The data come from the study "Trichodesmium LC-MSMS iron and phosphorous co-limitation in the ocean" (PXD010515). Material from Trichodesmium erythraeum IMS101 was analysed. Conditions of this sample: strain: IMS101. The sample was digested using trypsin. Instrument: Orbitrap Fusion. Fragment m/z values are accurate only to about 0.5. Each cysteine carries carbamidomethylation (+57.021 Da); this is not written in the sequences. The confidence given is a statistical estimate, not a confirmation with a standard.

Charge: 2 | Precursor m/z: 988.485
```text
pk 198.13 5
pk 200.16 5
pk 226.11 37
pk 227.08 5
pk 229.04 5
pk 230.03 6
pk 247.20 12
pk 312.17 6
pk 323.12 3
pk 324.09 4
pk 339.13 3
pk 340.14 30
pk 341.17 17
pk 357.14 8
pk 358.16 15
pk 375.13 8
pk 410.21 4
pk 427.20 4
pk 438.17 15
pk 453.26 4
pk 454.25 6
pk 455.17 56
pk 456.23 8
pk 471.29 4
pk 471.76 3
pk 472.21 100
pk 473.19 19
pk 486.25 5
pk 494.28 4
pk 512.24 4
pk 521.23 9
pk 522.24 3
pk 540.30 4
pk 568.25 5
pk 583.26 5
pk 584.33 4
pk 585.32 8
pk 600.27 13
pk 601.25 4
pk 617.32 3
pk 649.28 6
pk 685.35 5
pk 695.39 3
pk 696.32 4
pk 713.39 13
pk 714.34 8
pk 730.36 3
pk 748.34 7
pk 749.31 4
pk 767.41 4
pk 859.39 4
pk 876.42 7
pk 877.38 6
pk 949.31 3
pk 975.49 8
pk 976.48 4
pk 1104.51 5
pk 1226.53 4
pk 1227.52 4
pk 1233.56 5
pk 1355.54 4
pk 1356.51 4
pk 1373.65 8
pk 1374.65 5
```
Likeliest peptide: NLKDEIYVEEASLPQNN
Posterior probability: 0.99
PTMs: none; Monoisotopic mass: 1974.9535 Da; Explained intensity: 60%; Cleavages seen: 11 of 16
Annotation: 200.16 [a2], 229.04 [y2-18], 230.03 [y2-17], 247.20 [y2], 339.13 [b3-17], 357.14 [y3-18], 358.16 [y3-17], 375.13 [y3], 453.26 [b4-18], 455.17 [y4-17], 456.23 [y4-17+i], 471.29 [b4], 472.21 [y4], 473.19 [y4+i], 568.25 [y5-17], 583.26 [b5-17], 585.32 [y5], 600.27 [b5], 601.25 [b5+i], 685.35 [a6], 695.39 [b6-18], 696.32 [b6-17], 713.39 [b6], 859.39 [b7-17], 876.42 [b7], 975.49 [b8], 976.48 [b8+i], 1104.51 [b9], 1233.56 [b10], 1373.65 [b12-18]